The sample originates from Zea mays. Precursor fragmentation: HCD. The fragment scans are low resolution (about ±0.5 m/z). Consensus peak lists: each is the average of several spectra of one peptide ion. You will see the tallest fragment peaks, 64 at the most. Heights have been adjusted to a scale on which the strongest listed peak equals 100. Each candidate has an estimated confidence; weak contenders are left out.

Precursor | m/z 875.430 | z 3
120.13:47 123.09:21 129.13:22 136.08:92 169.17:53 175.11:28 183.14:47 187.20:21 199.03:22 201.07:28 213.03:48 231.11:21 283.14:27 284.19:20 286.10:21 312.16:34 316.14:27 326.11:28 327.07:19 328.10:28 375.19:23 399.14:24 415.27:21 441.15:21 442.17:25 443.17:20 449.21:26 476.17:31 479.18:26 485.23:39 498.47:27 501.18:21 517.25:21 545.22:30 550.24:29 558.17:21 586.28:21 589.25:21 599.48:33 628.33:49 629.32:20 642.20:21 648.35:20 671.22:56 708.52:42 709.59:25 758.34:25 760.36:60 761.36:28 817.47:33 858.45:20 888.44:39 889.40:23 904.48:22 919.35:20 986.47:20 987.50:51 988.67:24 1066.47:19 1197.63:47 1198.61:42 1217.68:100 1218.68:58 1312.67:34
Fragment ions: y(4) at 449.21, y(5) at 550.24, y(7) at 760.36, y(9) at 987.50, y(11)²⁺ at 599.48, y(12) at 1312.67, b(2) at 231.11, b(5) at 558.17, b(6) at 671.22, b(9) at 986.47, y(1)-H2O at 129.13, b(2)-H2O at 213.03, b(3)-H2O at 328.10, y(11) or y(21)²⁺ at 1197.63, immonium F at 120.13, immonium Y at 136.08, y(7)+i at 761.36, y(9)+i at 988.67
Proposed sequence: TEDPDLPAFYYDPLINPITSTNK (99%)
Chemical formula: C120H178N26O40 | Theoretical neutral mass: 2623.2694 Da | Explained intensity: 34% | Bonds covered: 10 of 22 | Order not fixed by the main ion series: T1-E2, D3-D5, P7-F9, P13-L14, I15-N16, P17-I18, S20-K23